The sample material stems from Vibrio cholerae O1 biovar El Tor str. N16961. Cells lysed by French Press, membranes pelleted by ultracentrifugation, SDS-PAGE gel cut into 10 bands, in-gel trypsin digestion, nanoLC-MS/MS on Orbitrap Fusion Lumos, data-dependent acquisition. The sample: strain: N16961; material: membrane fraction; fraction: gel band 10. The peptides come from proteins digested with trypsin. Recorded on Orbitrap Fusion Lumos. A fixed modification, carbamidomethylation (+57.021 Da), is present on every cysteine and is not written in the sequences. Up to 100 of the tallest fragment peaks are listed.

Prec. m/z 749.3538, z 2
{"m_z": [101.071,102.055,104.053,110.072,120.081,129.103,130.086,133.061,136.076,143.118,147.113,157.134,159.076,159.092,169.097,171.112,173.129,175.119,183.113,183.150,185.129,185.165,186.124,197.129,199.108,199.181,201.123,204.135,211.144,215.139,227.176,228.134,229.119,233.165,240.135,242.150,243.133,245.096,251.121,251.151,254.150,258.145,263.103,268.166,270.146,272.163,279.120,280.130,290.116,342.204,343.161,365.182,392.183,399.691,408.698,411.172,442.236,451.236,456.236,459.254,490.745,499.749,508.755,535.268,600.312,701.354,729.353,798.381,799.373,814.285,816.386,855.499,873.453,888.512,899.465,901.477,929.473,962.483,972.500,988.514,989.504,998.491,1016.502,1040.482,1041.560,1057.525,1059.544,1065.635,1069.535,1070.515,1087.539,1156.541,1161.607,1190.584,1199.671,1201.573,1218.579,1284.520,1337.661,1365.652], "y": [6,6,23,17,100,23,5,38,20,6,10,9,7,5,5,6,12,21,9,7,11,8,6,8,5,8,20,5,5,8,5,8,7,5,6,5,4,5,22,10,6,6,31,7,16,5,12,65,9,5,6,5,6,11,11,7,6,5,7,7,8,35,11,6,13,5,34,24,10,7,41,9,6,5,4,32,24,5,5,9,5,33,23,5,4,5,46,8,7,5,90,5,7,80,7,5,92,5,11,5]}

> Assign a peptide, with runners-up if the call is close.
RISNEESISAMFN
Confidence: 0.99
Other possibilities: n/a

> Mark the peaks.
102.055 imm(E) | 104.053 imm(M) | 120.081 imm(F) | 133.061 y1 | 159.076 internal SA | 173.129 internal IS-CO | 183.113 internal IS-H2O | 201.123 internal IS | 251.121 internal MF-CO | 254.150 internal ISA-H2O | 263.103 y2-NH3 | 272.163 internal ISA | 279.120 internal MF | 280.130 y2 | 290.116 internal SAM | 365.182 b6^2 | 399.691 b7-H2O^2 | 408.698 b7^2 | 411.172 y3 | 456.236 b8-H2O^2 | 499.749 b9-H2O^2 | 508.755 b9^2 | 535.268 b10-H2O^2 | 600.312 b5 | 729.353 b6 | 798.381 b7-H2O | 816.386 b7 | 901.477 a8 | 929.473 b8 | 988.514 a9 | 998.491 b9-H2O | 1016.502 b9 | 1059.544 a10 | 1069.535 b10-H2O | 1070.515 b10-NH3 | 1087.539 b10 | 1190.584 a11 | 1218.579 b11 | 1337.661 a12 | 1365.652 b12

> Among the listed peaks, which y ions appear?
y1, y2 and y3.

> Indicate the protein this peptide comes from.
Ribose-phosphate pyrophosphokinase (prs, Q9KQ22), residues 302 to 314.

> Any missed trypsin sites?
Number missed: 1, directly after R1.

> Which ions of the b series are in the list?
b5, b6, b7, b8, b9, b10, b11 and b12.